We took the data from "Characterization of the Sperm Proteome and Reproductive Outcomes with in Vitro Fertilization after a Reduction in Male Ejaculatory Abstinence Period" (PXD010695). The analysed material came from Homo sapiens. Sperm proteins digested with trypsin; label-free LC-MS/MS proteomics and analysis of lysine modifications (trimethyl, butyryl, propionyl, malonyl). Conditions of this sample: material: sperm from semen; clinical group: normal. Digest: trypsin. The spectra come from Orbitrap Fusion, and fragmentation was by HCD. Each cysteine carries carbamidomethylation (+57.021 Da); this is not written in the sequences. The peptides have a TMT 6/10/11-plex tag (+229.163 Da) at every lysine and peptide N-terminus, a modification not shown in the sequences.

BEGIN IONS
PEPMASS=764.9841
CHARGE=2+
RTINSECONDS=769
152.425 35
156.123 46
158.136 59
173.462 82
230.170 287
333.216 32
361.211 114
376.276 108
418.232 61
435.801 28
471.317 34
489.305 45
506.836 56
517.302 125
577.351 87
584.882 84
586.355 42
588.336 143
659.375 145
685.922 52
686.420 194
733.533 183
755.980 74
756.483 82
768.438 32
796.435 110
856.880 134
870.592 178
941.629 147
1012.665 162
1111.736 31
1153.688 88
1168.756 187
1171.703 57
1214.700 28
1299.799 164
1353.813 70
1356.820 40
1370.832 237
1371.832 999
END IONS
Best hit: MGVAAHKK (confidence 0.99)
Modified residues: only the fixed ones
Calculated mass: 1527.9528 Da
Precursor mass error: +0.6 ppm
Species: Homo sapiens
Neutral mass: 1527.954 Da
Order not fixed by the main ion series: none
Peak identities: 230.17 -> whole tag, 333.22 -> a1, 361.21 -> b1, 376.28 -> y1, 418.23 -> b2, 471.32 -> y4²⁺, 489.31 -> a3, 506.84 -> y5²⁺, 517.30 -> b3, 577.35 -> b7²⁺, 584.88 -> y7²⁺, 588.34 -> b4, 659.38 -> b5, 733.53 -> y2, 755.98 -> p-H2O²⁺, 756.48 -> p-H2O²⁺ isotope, 768.44 -> a6, 796.44 -> b6, 870.59 -> y3, 941.63 -> y4, 1012.67 -> y5, 1111.74 -> y6, 1153.69 -> b7, 1168.76 -> y7